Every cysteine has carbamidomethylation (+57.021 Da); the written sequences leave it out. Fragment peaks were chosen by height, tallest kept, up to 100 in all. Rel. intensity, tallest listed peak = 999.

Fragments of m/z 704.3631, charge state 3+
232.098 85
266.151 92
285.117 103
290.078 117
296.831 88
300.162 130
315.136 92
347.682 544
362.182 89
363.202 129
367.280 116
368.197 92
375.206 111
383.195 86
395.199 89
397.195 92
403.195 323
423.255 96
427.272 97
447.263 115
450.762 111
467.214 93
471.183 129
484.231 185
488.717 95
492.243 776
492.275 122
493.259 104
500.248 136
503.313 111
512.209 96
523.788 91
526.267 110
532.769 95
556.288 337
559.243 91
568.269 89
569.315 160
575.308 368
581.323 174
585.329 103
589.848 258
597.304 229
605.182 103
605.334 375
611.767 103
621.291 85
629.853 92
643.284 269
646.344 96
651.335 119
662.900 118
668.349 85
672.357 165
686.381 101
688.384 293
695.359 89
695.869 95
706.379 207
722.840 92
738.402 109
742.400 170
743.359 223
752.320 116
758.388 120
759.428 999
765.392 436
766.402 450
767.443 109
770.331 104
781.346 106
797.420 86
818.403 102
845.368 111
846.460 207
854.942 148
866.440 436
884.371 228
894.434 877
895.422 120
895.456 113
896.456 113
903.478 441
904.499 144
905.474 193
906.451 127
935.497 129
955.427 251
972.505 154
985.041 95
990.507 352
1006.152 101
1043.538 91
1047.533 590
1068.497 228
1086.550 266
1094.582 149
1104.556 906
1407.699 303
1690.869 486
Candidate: IAW(+31.99)PPPAELGGSGSALEEGIK
Assignment confidence: good
Not ruled out: nothing close
Elemental formula: C94H147N23O32; Monoisotopic mass: 2110.0582 Da; Precursor mass error: +4.4 ppm; Matched intensity: 48%; Backbone bonds with an ion: 13 of 20; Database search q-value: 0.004; Protein's organism: Mus musculus; Measured neutral mass: 2110.067 Da; Order not shown by the fragments: I1-W3, P6-A7, E17-K21
Fragment ions:
575.308: y5+
688.384: y6+
759.428: y7+
846.460: y8+
903.478: y9+
990.507: y10+
1047.533: y11+
1104.556: y12+
854.942: y18++
403.195: b3+
500.248: b4+
597.304: b5+
765.392: b7+
894.434: b8+
742.400: y7-NH3+
972.505: y10-H2O+
1086.550: y12-H2O+
797.420: y17-H2O++
1690.869: y18-H2O+
375.206: a3+
866.440: a8+
266.151: int(PPA)
363.202: int(PPPA)
492.243: int(PPPAE)
605.334: int(PPPAEL)

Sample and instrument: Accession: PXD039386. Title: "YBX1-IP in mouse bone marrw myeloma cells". Sample species: Mus musculus. Experimental condition: material: bone marrow myeloma cells; treatment: immunoprecipitation with anti-YBX1 antibody; extract: YBX1 immunoprecipitate, in-gel trypsin digest. Digested with trypsin. Precursors were fragmented using CID; instrument: Q Exactive HF.